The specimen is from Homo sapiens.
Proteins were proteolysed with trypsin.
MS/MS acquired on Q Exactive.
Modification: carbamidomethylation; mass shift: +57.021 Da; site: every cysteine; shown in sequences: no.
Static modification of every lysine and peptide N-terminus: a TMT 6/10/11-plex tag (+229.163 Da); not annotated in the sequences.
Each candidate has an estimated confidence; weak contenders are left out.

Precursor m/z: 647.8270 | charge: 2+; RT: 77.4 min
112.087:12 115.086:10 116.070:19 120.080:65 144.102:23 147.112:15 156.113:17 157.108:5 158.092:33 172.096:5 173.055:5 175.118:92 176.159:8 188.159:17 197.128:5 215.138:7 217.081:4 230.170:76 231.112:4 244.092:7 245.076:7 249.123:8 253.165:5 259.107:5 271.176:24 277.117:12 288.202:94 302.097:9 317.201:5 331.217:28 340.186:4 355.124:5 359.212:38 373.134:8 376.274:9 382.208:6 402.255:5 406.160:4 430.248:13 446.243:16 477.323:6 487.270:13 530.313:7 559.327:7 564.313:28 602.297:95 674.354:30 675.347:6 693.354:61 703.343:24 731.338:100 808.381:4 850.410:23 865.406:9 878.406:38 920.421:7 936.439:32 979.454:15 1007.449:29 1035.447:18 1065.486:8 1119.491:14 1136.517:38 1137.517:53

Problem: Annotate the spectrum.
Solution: 112.087 imm. R-17 | 120.080 imm. F | 157.108 y1-18 | 158.092 y1-17 | 173.055 internal GD | 175.118 y1 | 217.081 internal DE-28 | 230.170 intact tag | 244.092 internal AGD | 245.076 internal DE | 249.123 internal EF-28 | 259.107 internal EF-18 | 271.176 y2-17 | 277.117 internal EF | 288.202 y2 | 302.097 internal GDE | 331.217 a1 | 359.212 b1 | 373.134 internal AGDE | 402.255 a2 | 406.160 internal EFE | 430.248 b2 | 487.270 b3 | 564.313 y4 | 602.297 b4 | 675.347 y5-18 | 693.354 y5 | 703.343 a5 | 731.338 b5 | 808.381 y6 | 850.410 a6 | 865.406 y7 | 878.406 b6 | 936.439 y8 | 979.454 a7 | 1007.449 b7

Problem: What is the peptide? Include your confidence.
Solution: EAGDEFELR
Conf.: 99%

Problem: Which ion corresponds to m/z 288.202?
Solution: The signal at m/z 288.202 corresponds to y2, namely the last 2 residues (LR), charge 1+.

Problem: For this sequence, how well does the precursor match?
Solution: The mass error is -0.7 ppm, as the calculated m/z is 647.8275.

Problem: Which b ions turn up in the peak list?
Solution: b1, b2, b3, b4, b5, b6 and b7.